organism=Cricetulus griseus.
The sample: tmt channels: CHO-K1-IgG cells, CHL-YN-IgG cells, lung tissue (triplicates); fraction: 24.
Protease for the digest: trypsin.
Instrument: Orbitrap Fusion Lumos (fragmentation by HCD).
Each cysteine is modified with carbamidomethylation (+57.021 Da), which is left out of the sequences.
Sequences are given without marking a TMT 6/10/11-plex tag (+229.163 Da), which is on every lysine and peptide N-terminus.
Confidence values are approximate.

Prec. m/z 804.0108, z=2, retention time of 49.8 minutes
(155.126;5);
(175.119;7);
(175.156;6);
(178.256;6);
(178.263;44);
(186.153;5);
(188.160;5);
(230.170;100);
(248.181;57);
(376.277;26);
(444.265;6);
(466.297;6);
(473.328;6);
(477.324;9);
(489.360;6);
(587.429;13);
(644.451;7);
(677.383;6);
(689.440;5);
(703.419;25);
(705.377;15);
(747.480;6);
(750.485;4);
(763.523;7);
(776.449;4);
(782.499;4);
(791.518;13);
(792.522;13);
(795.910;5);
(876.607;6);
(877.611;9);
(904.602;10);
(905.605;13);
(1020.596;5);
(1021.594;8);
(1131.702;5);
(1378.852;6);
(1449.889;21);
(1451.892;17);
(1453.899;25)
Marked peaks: 376.277 is y1 +K | 477.324 is y2 +T | 703.419 is y4 +PE | 1020.596 is y7 +GFL | 587.429 is b1 +K | 644.451 is b2 +G | 791.518 is b3 +F | 904.602 is b4 +L | 763.523 is a3 | 876.607 is a4 | 230.170 is whole tag | 792.522 is b3 isotope
First choice: KGFLPETK
Confidence: firm, 99%
Modified residues: only the fixed ones | Calculated mass: 1606.0063 Da | Mass error: +0.5 ppm | Explained intensity: 43% | Bond coverage: 6 of 7 | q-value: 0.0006 | Observed mass: 1606.007 Da